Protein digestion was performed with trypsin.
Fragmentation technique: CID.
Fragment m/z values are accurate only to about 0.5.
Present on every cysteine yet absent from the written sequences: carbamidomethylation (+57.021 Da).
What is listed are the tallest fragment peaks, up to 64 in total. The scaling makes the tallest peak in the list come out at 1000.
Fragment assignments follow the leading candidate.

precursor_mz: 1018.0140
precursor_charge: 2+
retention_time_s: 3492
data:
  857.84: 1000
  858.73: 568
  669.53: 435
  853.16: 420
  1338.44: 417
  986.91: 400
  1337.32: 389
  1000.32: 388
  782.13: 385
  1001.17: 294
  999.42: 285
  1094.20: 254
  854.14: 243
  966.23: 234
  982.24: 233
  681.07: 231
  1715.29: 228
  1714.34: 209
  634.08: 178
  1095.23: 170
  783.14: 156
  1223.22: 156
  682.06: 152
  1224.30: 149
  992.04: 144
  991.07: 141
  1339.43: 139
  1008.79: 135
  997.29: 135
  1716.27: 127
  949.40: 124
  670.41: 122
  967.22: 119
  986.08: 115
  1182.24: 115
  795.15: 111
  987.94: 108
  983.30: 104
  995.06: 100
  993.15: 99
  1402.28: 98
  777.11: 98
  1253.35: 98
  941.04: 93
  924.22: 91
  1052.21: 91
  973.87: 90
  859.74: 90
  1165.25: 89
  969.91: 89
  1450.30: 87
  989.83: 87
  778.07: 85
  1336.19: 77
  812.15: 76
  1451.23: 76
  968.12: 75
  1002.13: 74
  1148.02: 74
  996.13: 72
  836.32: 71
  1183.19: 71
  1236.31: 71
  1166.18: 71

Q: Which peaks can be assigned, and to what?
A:
* 782.13 = y7
* 853.16 = y8
* 966.23 = y9
* 1094.20 = y11
* 1223.22 = y12
* 982.24 = y19^2
* 812.15 = b8
* 1182.24 = b12
* 1253.35 = b13
* 795.15 = b8-17
* 924.22 = b9-17
* 1052.21 = b11-17
* 1236.31 = b13-17
* 681.07 = y6 or b7-18
* 1008.79 = parent-18^2
* 783.14 = y7 M+1
* 854.14 = y8 M+1
* 967.22 = y9 M+1
* 1095.23 = y11 M+1
* 1183.19 = b12 M+1
* 1224.30 = y12 M+1

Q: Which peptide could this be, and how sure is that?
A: ANLTNANLEGALATGNTSFR [99%]

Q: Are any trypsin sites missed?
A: No site was missed.